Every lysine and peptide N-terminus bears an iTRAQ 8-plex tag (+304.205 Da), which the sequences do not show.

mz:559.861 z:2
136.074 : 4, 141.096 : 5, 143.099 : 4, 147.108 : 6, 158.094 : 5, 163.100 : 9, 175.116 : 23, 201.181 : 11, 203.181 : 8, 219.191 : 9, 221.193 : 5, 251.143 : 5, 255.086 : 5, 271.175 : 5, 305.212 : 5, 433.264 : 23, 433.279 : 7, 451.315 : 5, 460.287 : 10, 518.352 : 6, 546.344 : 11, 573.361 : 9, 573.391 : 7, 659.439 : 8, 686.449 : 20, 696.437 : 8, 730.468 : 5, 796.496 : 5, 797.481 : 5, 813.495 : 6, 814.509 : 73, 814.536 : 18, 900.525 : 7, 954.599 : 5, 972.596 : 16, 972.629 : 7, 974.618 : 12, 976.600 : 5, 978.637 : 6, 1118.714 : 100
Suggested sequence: QLLATLR, 0.99
Chemical formula: C43[13C]7H91N14[15N]O13
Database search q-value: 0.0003
Organism: Thermococcus eurythermalis
Precursor neutral mass: 1117.707 Da
Explained peaks:
y1 175.116
y4 460.287
y5 573.361
y6 686.449
b1 433.264
b2 546.344
b3 659.439
b4 730.468
y1-NH3 158.094
y2-NH3 271.175
b5-H2O 813.495
a2 518.352
intact tag 305.212

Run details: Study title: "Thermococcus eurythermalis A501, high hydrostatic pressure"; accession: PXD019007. organism=Thermococcus eurythermalis. Cells lysed in urea/thiourea/CHAPS, reduced, alkylated, acetone precipitated, trypsin digested, 8-plex iTRAQ labelled, pooled, SCX fractionated into 20 fractions; nano-LC C18 35 min gradient, TripleTOF 5600 IDA. Conditions of this sample: strain: A501; material: cells; medium: Thermococcales rich medium; genome: CP008887-CP008888. The sample was digested using trypsin. Spectrometer: TripleTOF 5600.